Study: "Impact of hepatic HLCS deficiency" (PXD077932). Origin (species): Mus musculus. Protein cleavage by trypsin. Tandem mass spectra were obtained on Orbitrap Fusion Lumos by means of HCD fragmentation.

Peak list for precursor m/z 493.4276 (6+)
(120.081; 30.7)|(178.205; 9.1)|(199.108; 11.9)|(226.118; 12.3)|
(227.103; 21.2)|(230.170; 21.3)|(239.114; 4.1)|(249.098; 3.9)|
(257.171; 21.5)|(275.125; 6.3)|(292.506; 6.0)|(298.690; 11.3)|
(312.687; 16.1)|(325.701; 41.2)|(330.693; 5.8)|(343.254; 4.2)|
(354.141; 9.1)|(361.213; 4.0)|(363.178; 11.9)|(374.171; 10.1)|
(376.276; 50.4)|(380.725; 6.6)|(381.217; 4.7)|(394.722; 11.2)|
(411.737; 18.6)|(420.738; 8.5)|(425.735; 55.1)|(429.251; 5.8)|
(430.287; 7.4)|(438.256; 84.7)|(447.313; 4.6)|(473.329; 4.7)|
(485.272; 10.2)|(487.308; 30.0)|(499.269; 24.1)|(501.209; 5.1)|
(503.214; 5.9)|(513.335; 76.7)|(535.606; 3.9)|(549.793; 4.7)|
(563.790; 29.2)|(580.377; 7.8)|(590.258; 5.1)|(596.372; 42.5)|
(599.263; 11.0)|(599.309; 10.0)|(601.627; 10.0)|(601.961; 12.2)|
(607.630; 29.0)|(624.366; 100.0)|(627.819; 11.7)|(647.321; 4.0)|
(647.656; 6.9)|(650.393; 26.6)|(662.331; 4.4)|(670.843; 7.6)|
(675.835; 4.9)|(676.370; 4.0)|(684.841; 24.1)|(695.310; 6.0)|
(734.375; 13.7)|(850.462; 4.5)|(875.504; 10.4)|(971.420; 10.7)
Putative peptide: (tmt)-LSGHPEFEAGNVHTDFIPQHHK(tmt)
Probability correct: 99%
Not ruled out: none
Chemical formula: C128[13C]8H201N35[15N]2O37; Precursor mass error: +0.9 ppm; Bonds covered: 18 of 21; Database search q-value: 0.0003; Protein: Methylcrotonoyl-CoA carboxylase subunit alpha, mitochondrial (Mccc1, Q99MR8); Position in protein: 469-490; Taxon: Mus musculus; Order not shown by the fragments: T14-D15, F16-I17, P18-Q19
Fragment ions:
- 376.276: y1 +K(tmt)
- 513.335: y2 +H
- 257.171: y2^2
- 650.393: y3 +H
- 325.701: y3^2
- 875.504: y5 +PQ
- 438.256: y5^2
- 292.506: y5^3
- 676.370: y9^2
- 343.254: b1 +(tmt)-L
- 430.287: b2 +S
- 487.308: b3 +G
- 624.366: b4 +H
- 312.687: b4^2
- 361.213: b5^2 +P
- 850.462: b6 +E
- 425.735: b6^2
- 499.269: b7^2 +F
- 563.790: b8^2 +E
- 599.309: b9^2 +A
- 627.819: b10^2 +G
- 684.841: b11^2 +N
- 734.375: b12^2 +V
- 535.606: b13^3 +H
- 607.630: b15^3 +TD
- 381.217: y4-NH3^2
- 675.835: b11-H2O^2
- 596.372: a4
- 199.108: int(PE-CO)
- 226.118: int(PQ)
- 227.103: int(PE)
- 239.114: int(HT)
- 275.125: int(HH)
- 354.141: int(HTD)
- 363.178: int(PQH)
- 374.171: int(PEF)
- 501.209: int(HTDF)
- 503.214: int(PEFE)
- 120.081: immonium F
- 230.170: whole tag